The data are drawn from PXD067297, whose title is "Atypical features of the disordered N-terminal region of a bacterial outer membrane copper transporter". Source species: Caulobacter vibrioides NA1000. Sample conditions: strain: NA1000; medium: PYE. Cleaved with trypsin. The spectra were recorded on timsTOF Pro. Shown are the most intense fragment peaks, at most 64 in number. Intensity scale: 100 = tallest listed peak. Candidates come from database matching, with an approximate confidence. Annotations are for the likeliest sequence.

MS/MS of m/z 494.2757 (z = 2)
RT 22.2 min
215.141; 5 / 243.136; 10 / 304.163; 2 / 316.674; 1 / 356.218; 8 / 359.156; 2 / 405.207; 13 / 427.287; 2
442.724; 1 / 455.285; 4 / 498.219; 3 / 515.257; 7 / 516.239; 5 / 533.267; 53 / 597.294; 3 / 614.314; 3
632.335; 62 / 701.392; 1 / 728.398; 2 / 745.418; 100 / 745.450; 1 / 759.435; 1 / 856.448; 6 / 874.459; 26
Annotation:
y2	304.163
y3	405.207
y4	533.267
y5	632.335
y5^2	316.674
y6	745.418
y7	874.459
b2	243.136
b3	356.218
b4	455.285
y4-H2O	515.257
y4-NH3	516.239
y6-NH3	728.398
y7-H2O	856.448
a2	215.141
int QTE	359.156
Sequence: LELVQTER
How sure: 99%
Calculated monoisotopic mass: 986.5397 Da | Error: -2.8 ppm | Share of listed intensity explained: 95% | Bonds covered: 6 of 7 | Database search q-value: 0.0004 | Measured neutral mass: 986.537 Da